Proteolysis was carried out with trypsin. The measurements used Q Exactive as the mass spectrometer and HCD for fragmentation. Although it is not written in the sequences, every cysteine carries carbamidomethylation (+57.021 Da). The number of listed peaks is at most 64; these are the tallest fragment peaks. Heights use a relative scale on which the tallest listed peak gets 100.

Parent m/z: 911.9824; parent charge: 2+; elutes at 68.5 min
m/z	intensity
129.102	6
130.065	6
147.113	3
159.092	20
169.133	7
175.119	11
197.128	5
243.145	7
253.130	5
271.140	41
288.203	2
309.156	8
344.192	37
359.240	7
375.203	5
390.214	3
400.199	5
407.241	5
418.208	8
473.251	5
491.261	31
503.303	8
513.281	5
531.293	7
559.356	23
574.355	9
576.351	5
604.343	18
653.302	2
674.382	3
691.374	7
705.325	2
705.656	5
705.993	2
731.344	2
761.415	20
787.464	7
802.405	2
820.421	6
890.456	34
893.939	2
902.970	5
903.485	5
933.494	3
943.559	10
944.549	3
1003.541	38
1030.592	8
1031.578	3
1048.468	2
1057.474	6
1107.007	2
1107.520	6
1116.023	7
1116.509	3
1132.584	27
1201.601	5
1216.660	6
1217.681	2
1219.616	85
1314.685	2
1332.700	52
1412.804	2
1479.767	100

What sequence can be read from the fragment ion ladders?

Precursor m/z 911.9824, charge 2+, neutral mass 1821.950 Da.

In the y series, reading runs from the C-terminus and begins at water plus a proton (19.018):
y1 175.119: +156.101 = R
y2 288.203: +113.084 = L/I
y3 359.240: +71.037 = A
y5 559.356: +200.116 = possibly L/I + S, or T + V
y6 674.382: +115.026 = D
y7 761.415: +87.033 = S
y8 890.456: +129.041 = E
y9 1003.541: +113.085 = L/I
y10 1132.584: +129.043 = E
y11 1219.616: +87.032 = S
y12 1332.700: +113.084 = L/I
y13 1479.767: +147.067 = F
Beyond the last y ion, up to the whole peptide (MH+): 343.19 = unidentified residues

b series, N-terminal residue first, counted from a proton (1.007):
b 344.192: +343.185 = unidentified residues
b 491.261: +147.069 = F
b 604.343: +113.082 = L/I
b 691.374: +87.031 = S
b 820.421: +129.047 = E
b 933.494: +113.073 = L/I

Partial sequence: [343.185 Da]FLSELESD[200.116 Da]ALR. Leu and Ile weigh the same, so both are written L.

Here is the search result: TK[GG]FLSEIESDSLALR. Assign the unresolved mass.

343.185: TK[GG], 343.186 by calculation
200.116: SL, 200.116 by calculation
The whole peptide comes to 1821.947 Da, against 1821.950 measured.

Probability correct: 99%
Peak annotations: [(175.119, "y1"), (288.203, "y2"), (344.192, "b2"), (359.240, "y3"), (390.214, "int(K[GG]F)"), (473.251, "b3-H2O"), (491.261, "b3"), (559.356, "y5"), (576.351, "a4"), (604.343, "b4"), (674.382, "y6"), (691.374, "b5"), (761.415, "y7"), (802.405, "b6-H2O"), (820.421, "b6"), (890.456, "y8"), (902.970, "parent-H2O(2+)"), (933.494, "b7"), (1003.541, "y9"), (1132.584, "y10"), (1201.601, "y11-H2O"), (1219.616, "y11"), (1314.685, "y12-H2O"), (1332.700, "y12"), (1479.767, "y13")]